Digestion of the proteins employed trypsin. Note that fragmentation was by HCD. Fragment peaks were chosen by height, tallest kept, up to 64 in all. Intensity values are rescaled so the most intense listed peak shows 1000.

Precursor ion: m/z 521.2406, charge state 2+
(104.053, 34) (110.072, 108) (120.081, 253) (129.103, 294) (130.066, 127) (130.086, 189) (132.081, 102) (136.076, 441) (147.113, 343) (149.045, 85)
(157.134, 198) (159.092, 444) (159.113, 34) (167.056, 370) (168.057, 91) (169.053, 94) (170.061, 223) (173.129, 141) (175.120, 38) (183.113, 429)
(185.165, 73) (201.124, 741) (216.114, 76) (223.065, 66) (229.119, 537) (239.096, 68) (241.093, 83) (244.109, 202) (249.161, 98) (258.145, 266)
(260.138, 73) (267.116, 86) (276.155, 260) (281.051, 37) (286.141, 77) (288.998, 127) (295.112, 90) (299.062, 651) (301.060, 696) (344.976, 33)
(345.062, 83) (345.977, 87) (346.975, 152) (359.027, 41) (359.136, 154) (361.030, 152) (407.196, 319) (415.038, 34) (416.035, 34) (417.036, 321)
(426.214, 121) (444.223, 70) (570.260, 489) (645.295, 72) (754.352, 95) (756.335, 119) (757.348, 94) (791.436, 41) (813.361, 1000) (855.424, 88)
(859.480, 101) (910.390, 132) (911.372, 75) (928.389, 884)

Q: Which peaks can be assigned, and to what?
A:
147.113  y1
276.155  y2
407.196  y3
570.260  y4
756.335  y5
813.361  y6
928.389  y7
229.119  b2
286.141  b3
129.103  y1-H2O
130.086  y1-NH3
201.124  a2
258.145  a3
216.114  int(GW-CO)
244.109  int(GW)
267.116  int(YM-CO)
295.112  int(YM)
359.136  int(N(+0.98)GW)
104.053  immonium M
136.076  immonium Y
159.092  immonium W

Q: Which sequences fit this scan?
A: LN(+0.98)GWYMEK [99%]

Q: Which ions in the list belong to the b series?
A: b2 and b3.

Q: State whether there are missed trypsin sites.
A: The peptide contains none.

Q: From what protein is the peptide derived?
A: Proteasome adapter and scaffold protein ECM29 (ECPAS, Q5VYK3), residues 1443 to 1450.